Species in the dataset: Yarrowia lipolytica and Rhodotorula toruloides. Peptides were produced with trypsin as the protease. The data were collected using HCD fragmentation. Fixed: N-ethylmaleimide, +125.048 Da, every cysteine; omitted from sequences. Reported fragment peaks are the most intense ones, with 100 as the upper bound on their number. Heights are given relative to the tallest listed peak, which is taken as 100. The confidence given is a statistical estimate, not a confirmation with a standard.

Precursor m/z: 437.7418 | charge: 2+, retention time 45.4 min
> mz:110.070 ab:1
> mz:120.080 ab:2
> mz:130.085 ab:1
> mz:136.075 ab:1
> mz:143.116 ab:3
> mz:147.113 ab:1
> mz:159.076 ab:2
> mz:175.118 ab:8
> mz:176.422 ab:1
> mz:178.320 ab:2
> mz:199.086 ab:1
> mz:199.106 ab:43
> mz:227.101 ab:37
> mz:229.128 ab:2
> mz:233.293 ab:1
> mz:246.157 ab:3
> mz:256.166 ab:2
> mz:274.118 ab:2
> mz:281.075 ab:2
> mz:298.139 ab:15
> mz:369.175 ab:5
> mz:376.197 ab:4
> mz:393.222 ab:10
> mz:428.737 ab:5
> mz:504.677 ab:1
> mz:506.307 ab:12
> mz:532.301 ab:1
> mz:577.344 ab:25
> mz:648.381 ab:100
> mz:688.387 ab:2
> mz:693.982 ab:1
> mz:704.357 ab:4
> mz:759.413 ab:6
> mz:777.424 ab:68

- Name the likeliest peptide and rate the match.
  PEAALFAR, probability 99%

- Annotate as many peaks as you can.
  * 120.08 = imm(F)
* 175.12 = y1
* 199.11 = a2
* 227.10 = b2
* 229.13 = y2-NH3
* 246.16 = y2
* 256.17 = int(AAL)
* 298.14 = b3
* 369.18 = b4
* 376.20 = y3-NH3
* 393.22 = y3
* 428.74 = prec-H2O++
* 506.31 = y4
* 577.34 = y5
* 648.38 = y6
* 759.41 = y7-H2O
* 777.42 = y7

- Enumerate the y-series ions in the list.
  y1, y2, y3, y4, y5, y6 and y7.

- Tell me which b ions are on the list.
  b2, b3 and b4.

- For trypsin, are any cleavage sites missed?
  There are none.

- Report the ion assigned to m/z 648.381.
  m/z 648.381 = y6; the last 6 residues (AALFAR), charge 1+.